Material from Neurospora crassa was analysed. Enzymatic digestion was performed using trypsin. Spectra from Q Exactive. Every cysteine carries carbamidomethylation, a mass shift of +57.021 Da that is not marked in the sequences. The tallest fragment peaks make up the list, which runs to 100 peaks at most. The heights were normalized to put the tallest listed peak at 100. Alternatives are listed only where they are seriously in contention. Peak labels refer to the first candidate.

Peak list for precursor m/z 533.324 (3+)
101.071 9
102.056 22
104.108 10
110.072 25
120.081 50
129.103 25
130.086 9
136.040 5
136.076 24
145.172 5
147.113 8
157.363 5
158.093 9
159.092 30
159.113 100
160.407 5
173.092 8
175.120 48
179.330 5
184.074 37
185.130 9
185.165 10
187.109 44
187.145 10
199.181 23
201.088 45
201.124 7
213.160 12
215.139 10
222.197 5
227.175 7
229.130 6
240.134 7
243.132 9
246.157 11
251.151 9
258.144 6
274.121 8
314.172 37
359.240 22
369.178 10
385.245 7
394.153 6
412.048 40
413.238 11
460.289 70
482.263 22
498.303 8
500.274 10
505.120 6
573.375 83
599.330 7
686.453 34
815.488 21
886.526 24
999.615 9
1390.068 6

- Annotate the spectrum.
  - immonium E, 102.056
- y1-17, 158.093
- a2, 159.113
- int(AE-28), 173.092
- y1, 175.120
- int(IA), 185.130
- int(LV-28), 185.165
- b2, 187.109
- int(IT-28), 187.145
- int(II-28), 199.181
- int(AE), 201.088
- int(LV), 213.160
- int(IT), 215.139
- int(II), 227.175
- y2-17, 229.130
- b3-18, 240.134
- int(EL), 243.132
- y2, 246.157
- b3, 258.144
- int(AEL), 314.172
- y3, 359.240
- b4-18, 369.178
- int(VAEL), 413.238
- y4, 460.289
- b5-18, 482.263
- b5, 500.274
- y5, 573.375
- b6, 599.330
- y6, 686.453
- y7, 815.488
- y8, 886.526
- y9, 999.615

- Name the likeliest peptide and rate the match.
    SVAELVIAEIITLAR 0.99

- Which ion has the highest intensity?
  What appears at m/z 159.113 is a2, namely the first 2 residues (SV), charge 1+, minus CO.

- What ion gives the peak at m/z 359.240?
  The peak at m/z 359.240 comes from y3, that is, the last 3 residues (LAR), charge 1+.